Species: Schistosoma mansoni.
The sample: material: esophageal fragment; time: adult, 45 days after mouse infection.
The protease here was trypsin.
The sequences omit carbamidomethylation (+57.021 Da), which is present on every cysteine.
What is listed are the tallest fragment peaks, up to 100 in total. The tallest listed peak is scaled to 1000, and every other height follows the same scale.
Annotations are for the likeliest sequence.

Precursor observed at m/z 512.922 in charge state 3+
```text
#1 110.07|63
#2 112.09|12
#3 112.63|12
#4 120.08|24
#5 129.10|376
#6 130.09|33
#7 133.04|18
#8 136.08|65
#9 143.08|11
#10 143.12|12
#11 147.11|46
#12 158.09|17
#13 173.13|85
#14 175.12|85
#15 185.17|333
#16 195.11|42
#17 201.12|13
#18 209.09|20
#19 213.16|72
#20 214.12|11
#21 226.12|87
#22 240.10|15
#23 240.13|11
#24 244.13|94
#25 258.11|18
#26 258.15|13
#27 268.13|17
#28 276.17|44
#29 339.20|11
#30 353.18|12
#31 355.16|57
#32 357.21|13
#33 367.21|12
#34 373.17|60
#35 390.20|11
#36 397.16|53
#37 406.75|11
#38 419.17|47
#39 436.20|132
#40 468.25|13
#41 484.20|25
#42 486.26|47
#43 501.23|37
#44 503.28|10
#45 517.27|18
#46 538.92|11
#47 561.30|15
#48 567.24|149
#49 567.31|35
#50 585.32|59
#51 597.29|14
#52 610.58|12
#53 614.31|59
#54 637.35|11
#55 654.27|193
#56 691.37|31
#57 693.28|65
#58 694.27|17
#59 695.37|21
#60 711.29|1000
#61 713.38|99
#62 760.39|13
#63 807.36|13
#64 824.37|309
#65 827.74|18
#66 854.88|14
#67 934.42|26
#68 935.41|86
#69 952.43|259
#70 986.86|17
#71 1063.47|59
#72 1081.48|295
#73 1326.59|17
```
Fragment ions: 112.09 -> imm(R-NH3); 133.04 -> imm(C(cam)); 158.09 -> y1-NH3; 175.12 -> y1; 185.17 -> a2; 213.16 -> b2; 240.10 -> internal-EQ-H2O; 240.13 -> internal-KE-H2O; 244.13 -> internal-DK; 258.11 -> internal-EQ; 258.15 -> internal-KE; 276.17 -> y2; 355.16 -> internal-DKE-H2O; 357.21 -> internal-LDK; 373.17 -> internal-DKE; 419.17 -> y3-NH3; 436.20 -> y3; 486.26 -> internal-LDKE; 501.23 -> internal-DKEQ; 567.24 -> y4; 567.31 -> b5-H2O; 585.32 -> b5; 654.27 -> y5; 693.28 -> y6-H2O; 695.37 -> b6-H2O; 711.29 -> y6; 713.38 -> b6; 824.37 -> y7; 934.42 -> y8-H2O; 935.41 -> y8-NH3; 952.43 -> y8; 1063.47 -> y9-H2O; 1081.48 -> y9
Match: VLDKEQIGSMCTR (99%)
Elemental formula: C62H109N19O22S2; Calculated mass: 1535.7436 Da; Matched intensity: 74%; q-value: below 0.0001; Protein: 26S proteasome non-ATPase regulatory subunit 13 (C4QP66); Protein positions: 352-364; Protein's organism: Schistosoma mansoni